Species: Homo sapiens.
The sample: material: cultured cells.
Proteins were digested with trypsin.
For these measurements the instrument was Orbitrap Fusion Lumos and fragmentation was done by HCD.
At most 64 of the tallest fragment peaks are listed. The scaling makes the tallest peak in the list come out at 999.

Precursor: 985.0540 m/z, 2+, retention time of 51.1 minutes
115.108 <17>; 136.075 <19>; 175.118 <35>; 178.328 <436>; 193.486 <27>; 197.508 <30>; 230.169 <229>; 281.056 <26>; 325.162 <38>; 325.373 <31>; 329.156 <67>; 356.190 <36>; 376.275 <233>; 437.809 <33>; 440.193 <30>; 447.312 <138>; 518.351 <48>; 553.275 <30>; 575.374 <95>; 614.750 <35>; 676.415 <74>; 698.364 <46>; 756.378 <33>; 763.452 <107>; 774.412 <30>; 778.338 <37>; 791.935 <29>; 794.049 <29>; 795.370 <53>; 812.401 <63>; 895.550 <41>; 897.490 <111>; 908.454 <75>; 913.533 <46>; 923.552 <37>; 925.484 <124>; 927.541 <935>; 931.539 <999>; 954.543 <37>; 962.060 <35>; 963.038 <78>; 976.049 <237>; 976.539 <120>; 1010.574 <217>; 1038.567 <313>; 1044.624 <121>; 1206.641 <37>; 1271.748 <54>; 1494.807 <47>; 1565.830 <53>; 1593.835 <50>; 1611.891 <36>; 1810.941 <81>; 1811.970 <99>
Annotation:
y1 376.275
y2 447.312
y3 518.351
y4 575.374
y5 676.415
y6 763.452
y8 931.539
y9 1044.624
y11 1271.748
y17^2+ 927.541
b3 329.156
b7 698.364
b8 812.401
b9 925.484
b10 1038.567
b17 1593.835
y8-H2O 913.533
b5-NH3 440.193
b6-NH3 553.275
b8-NH3 795.370
b9-NH3 908.454
a9 897.490
a10 1010.574
a17 1565.830
precursor-H2O^2+ 976.049
precursor-NH3^2+ 976.539
internal LQN 356.190
whole tag 230.169
Call: DGRGALQNIIPASTGAAK[TMT6plex]
Posterior probability: 0.99
Alternatives: nothing close
PTMs: a TMT 6/10/11-plex tag on K18 | Elemental formula: C81[13C]4H146N25[15N]O27 | Theoretical neutral mass: 1968.0955 Da | Matched intensity: 77% | Cleavages seen: 12 of 17 | From protein: Glyceraldehyde-3-phosphate dehydrogenase (GAPDH, P04406) | Taxon: Homo sapiens | Observed mass: 1968.093 Da